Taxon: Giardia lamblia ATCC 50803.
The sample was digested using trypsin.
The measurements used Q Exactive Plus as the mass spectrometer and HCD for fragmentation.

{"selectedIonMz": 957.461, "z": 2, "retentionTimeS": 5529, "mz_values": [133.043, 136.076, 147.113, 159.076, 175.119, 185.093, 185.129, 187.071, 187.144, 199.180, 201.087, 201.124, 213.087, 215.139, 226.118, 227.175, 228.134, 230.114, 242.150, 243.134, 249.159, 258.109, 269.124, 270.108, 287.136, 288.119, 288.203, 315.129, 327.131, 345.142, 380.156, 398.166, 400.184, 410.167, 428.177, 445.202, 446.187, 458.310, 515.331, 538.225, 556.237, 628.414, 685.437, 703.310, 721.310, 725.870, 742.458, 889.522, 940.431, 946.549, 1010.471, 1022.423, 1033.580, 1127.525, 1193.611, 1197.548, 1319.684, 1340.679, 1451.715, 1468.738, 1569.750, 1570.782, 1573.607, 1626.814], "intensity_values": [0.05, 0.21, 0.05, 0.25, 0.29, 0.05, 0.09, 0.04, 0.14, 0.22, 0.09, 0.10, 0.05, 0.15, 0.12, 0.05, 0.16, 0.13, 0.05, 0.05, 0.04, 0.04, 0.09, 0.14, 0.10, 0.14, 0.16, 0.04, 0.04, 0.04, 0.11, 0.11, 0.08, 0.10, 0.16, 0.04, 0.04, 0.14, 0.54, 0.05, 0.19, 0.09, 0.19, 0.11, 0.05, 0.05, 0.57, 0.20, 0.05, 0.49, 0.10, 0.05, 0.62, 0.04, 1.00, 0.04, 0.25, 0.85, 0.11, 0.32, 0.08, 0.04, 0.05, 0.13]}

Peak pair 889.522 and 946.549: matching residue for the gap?
Gap 57.027: glycine (G), residue mass 57.021.

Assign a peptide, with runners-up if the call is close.
SAEGTQFC[Carbamidomethyl]SGFGGIGGLLR (prob. 99%)

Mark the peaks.
133.043 imm(C(cam)) | 159.076 b2 | 175.119 y1 | 187.071 int EG | 199.180 int LL-CO | 201.087 int AE | 227.175 int LL | 228.134 int GGI | 230.114 int TQ | 258.109 int AEG | 269.124 int GTQ-H2O | 270.108 b3-H2O | 287.136 int GTQ | 288.119 b3 | 288.203 y2 | 327.131 b4-H2O | 345.142 b4 | 428.177 b5-H2O | 446.187 b5 | 458.310 y4 | 515.331 y5 | 556.237 b6-H2O | 628.414 y6 | 685.437 y7 | 703.310 b7-H2O | 721.310 b7 | 725.870 y14-H2O++ | 742.458 y8 | 889.522 y9 | 946.549 y10 | 1033.580 y11 | 1193.611 y12 | 1340.679 y13 | 1451.715 y14-NH3 | 1468.738 y14 | 1626.814 y16